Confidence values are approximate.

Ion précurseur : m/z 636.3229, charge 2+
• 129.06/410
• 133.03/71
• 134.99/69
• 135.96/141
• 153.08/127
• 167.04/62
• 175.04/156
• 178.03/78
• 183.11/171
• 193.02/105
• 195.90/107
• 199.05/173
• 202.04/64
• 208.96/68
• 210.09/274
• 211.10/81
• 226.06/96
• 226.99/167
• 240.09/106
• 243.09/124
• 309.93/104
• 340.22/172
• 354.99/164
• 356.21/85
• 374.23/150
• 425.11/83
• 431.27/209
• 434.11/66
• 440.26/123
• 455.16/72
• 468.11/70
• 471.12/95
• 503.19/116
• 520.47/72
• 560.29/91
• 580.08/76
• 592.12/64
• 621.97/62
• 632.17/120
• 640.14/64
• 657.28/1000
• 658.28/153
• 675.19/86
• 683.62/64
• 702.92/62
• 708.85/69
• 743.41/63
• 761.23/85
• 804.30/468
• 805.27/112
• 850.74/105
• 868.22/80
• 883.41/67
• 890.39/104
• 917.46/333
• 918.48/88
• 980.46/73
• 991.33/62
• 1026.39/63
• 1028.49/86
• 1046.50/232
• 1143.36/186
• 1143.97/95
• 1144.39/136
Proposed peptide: (cam)-APELFPEGAQR 0.85
Mods: carbamidomethylation on the N-terminus | Chemical formula: C56H86N16O18 | Calculated monoisotopic mass: 1270.6306 Da | Mass error: +0.5 ppm | Matched intensity: 46% | Bond coverage: 9 of 10 | Neutral mass: 1270.631 Da | Order not shown by the fragments: A9-Q10
What each peak is: 657.28 y6+, 804.30 y7+, 129.06 b1+, 917.46 y8+, 1046.50 y9+, 431.27 y4+, 354.99 b3+, 175.04 y1+, 658.28 y6+ isotope, 374.23 y3+, 440.26 a4+, 805.27 y7+ isotope, 226.06 b2+, 560.29 y5+, 918.48 y8+ isotope, 1028.49 y9-H2O+, 468.11 b4+

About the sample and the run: Proteins were proteolysed with trypsin. The peptide ions were fragmented by HCD. The fragment scans are low resolution (about ±0.5 m/z).